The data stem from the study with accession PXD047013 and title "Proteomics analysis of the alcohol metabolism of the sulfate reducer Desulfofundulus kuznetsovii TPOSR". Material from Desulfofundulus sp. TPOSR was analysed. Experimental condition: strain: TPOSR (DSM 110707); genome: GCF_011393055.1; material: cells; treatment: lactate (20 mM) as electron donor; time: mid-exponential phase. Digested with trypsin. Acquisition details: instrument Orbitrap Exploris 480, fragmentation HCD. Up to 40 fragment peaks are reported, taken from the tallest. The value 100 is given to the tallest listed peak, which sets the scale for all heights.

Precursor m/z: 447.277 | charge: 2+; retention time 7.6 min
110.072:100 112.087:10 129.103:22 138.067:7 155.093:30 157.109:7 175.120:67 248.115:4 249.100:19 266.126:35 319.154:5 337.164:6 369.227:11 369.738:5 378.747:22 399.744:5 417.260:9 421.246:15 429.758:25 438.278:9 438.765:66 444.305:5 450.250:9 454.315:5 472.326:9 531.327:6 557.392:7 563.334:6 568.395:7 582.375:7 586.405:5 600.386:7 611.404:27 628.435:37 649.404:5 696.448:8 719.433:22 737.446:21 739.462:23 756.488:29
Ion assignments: 175.120 y1+; 444.305 y3+; 557.392 y4+; 628.435 y5+; 756.488 y6+; 378.747 y6++; 266.126 b2+; 337.164 b3+; 450.250 b4+; 563.334 b5+; 719.433 b6+; 157.109 y1-H2O+; 611.404 y5-NH3+; 739.462 y6-NH3+; 248.115 b2-H2O+; 249.100 b2-NH3+; 319.154 b3-H2O+; 438.278 p-H2O++; 438.765 p-NH3++; 454.315 internal AILR; 110.072 imm(H); 112.087 imm(R-NH3)
Candidate: HQAILRR
Certainty: confident
Mods: none | Bond coverage: 6 of 6 | Protein: Endonuclease, Uma2 family (Restriction endonuclease fold) (SAMN02745219_01716, A0A1M6GFH3) | Measured neutral mass: 892.539 Da